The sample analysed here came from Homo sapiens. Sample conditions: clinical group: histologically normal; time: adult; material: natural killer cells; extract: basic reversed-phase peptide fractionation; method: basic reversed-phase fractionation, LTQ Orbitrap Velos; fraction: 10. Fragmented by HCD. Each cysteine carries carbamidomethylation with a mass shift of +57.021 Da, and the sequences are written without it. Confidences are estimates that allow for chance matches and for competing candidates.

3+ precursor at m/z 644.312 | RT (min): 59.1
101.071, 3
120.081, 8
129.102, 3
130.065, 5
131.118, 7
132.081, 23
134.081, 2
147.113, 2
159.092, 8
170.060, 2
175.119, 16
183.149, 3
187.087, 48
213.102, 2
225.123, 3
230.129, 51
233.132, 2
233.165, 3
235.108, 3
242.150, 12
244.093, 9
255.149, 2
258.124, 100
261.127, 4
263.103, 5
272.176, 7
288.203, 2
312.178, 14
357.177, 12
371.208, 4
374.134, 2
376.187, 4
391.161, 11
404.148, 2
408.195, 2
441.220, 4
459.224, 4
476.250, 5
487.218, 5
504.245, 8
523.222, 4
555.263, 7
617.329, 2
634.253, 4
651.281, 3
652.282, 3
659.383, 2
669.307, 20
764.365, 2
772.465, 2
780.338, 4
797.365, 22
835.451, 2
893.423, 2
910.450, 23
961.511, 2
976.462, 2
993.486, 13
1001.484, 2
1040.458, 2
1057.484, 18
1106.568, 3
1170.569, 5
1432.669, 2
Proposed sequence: AWIQDFIM[Oxidation]LQNNEHR
Match probability: 0.99
Modified residues: oxidation on M8
Molecular formula: C85H127N25O25S
Matched intensity: 72%
Bond coverage: 12 of 14
Species: Homo sapiens
Observed mass: 1929.914 Da
Residues whose order the peaks leave open: A1-W2, D5-F6
Matched peaks: immonium Q at 101.071 | immonium F at 120.081 | immonium W at 159.092 | y1 at 175.119 | a2 at 230.129 | internal IM[Oxidation]-CO at 233.132 | internal DF-CO at 235.108 | internal IQ at 242.150 | internal QD at 244.093 | b2 at 258.124 | internal IM[Oxidation] at 261.127 | internal DF at 263.103 | y2 at 312.178 | internal IQD at 357.177 | b3 at 371.208 | internal DFI at 376.187 | internal QDF at 391.161 | internal FIM[Oxidation] at 408.195 | y3 at 441.220 | internal IQDF at 504.245 | internal DFIM[Oxidation] at 523.222 | y4 at 555.263 | y5-NH3 at 652.282 | y5 at 669.307 | y6-NH3 at 780.338 | y6 at 797.365 | y7-NH3 at 893.423 | y7 at 910.450 | y8-CH4SO at 993.486 | y8-NH3 at 1040.458 | y8 at 1057.484 | y9-CH4SO at 1106.568 | y9 at 1170.569 | y11 at 1432.669